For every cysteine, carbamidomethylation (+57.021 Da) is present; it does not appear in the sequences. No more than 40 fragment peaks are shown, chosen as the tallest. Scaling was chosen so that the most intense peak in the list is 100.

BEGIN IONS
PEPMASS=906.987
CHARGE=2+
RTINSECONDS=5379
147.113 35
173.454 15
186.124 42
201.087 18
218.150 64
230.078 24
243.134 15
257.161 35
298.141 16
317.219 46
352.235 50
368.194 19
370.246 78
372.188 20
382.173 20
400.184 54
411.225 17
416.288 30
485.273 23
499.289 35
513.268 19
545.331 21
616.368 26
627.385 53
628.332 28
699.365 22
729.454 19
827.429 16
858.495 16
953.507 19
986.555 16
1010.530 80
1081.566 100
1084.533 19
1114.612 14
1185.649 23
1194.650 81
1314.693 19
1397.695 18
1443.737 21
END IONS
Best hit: AGKLEEAQQELAEVVAK - high
Cleavages seen: 14 of 16; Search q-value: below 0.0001; Observed mass: 1811.959 Da
Fragment assignments:
147.113	y1
186.124	int. GK
201.087	int. EA
218.150	y2
243.134	int. LE
257.161	b3
317.219	y3
352.235	b4-H2O
370.246	b4
416.288	y4
499.289	b5
545.331	y5
616.368	y6
628.332	b6
699.365	b7
729.454	y7
827.429	b8
858.495	y8
986.555	y9
1084.533	b10
1114.612	y10
1185.649	y11
1314.693	y12
1397.695	b13
1443.737	y13

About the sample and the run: Sample: Fusobacterium nucleatum subsp. nucleatum ATCC 23726. Sample details: strain: ATCC 23726; material: cells; genome: NZ_CP028109.1. For digestion, trypsin was used. The spectra come from Orbitrap Fusion, and fragmentation was by HCD.